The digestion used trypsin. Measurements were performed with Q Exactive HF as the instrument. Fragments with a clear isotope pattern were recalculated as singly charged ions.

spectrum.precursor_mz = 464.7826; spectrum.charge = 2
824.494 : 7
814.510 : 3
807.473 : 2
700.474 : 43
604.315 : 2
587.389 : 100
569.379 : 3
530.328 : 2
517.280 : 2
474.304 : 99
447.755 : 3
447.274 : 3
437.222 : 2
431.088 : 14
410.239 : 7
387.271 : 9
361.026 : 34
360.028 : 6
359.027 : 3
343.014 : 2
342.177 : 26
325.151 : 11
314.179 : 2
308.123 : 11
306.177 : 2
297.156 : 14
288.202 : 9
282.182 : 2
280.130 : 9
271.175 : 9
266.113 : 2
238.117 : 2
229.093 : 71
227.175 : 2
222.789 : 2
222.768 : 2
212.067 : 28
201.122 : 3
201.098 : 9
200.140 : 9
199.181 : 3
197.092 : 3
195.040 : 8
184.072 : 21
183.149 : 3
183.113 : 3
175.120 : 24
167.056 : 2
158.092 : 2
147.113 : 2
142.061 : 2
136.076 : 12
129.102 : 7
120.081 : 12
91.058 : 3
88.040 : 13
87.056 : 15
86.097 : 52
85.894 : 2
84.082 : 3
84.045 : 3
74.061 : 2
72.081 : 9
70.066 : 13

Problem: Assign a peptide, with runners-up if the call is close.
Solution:
- NNLLSVIR (confidence 99%)

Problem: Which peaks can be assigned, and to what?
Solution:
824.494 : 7 ?
814.510 : 3 y7
807.473 : 2 ?
700.474 : 43 y6
604.315 : 2 ?
587.389 : 100 y5
569.379 : 3 y5-H2O
530.328 : 2 ?
517.280 : 2 ?
474.304 : 99 y4
447.755 : 3 ?
447.274 : 3 ?
437.222 : 2 ?
431.088 : 14 ?
410.239 : 7 ?
387.271 : 9 y3
361.026 : 34 ?
360.028 : 6 ?
359.027 : 3 ?
343.014 : 2 ?
342.177 : 26 b3
325.151 : 11 b3-NH3
314.179 : 2 a3
308.123 : 11 ?
306.177 : 2 ?
297.156 : 14 ?
288.202 : 9 y2
282.182 : 2 ?
280.130 : 9 ?
271.175 : 9 y2-NH3
266.113 : 2 ?
238.117 : 2 ?
229.093 : 71 b2
227.175 : 2 int. LL
222.789 : 2 ?
222.768 : 2 ?
212.067 : 28 b2-NH3
201.122 : 3 int. LS
201.098 : 9 a2
200.140 : 9 ?
199.181 : 3 int. LL-CO
197.092 : 3 ?
195.040 : 8 ?
184.072 : 21 ?
183.149 : 3 ?
183.113 : 3 int. LS-H2O
175.120 : 24 y1
167.056 : 2 ?
158.092 : 2 y1-NH3
147.113 : 2 ?
142.061 : 2 ?
136.076 : 12 ?
129.102 : 7 ?
120.081 : 12 ?
91.058 : 3 ?
88.040 : 13 ?
87.056 : 15 a1
86.097 : 52 immonium L/I
85.894 : 2 ?
84.082 : 3 ?
84.045 : 3 ?
74.061 : 2 ?
72.081 : 9 immonium V
70.066 : 13 ?

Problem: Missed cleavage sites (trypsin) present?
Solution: Zero.